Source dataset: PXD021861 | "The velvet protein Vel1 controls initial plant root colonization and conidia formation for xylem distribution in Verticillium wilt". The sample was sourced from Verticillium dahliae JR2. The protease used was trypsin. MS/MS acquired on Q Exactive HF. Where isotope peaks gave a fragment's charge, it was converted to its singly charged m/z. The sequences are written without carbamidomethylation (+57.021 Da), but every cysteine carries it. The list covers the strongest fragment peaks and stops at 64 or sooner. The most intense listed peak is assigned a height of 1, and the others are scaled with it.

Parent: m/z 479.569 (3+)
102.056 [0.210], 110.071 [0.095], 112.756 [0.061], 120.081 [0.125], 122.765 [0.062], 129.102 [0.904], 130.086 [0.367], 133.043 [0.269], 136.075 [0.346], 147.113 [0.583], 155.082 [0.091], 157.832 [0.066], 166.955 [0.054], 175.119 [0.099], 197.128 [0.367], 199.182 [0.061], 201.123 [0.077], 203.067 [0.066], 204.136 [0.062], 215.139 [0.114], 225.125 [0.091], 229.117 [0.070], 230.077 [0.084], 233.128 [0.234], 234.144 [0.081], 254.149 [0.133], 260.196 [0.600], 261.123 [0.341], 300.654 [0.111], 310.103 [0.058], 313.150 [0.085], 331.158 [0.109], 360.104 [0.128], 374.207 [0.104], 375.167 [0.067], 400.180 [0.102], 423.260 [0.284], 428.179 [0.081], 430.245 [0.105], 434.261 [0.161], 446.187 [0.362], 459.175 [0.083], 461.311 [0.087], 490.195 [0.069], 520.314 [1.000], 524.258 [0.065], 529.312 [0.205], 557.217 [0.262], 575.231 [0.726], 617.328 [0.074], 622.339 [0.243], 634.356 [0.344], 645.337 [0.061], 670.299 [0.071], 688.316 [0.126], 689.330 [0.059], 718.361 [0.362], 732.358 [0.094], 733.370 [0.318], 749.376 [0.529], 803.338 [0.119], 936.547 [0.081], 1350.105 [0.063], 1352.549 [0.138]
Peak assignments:
immonium E: 102.056
y1-H2O: 129.102
y1-NH3: 130.086
immonium Y: 136.075
y1: 147.113
int. LD-CO: 201.123
int. SD: 203.067
int. LD: 229.117
int. DN: 230.077
int. PY-CO: 233.128
y2: 260.196
int. PY: 261.123
b3-H2O: 313.150
b3: 331.158
int. DDE: 360.104
int. PYL: 374.207
int. NPY: 375.167
y3: 423.260
b4-H2O: 428.179
b4: 446.187
int. DNPY: 490.195
y4: 520.314
b5-H2O: 557.217
b5: 575.231
y5-NH3: 617.328
y5: 634.356
b6-H2O: 670.299
b6: 688.316
y6-NH3: 732.358
y6: 749.376
b7: 803.338
Hits:
1. KSDDELDNPYLK	very high
Modified residues: none
Chemical formula: C62H97N15O24
Theoretical neutral mass: 1435.6831 Da
Explained intensity: 67%
Cleavages seen: 9 of 11
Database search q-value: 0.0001
Source protein: DUF6699 domain-containing protein (BJF96_g31, A0A2J8EHD7)
Taxon: Verticillium dahliae
Observed mass: 1435.685 Da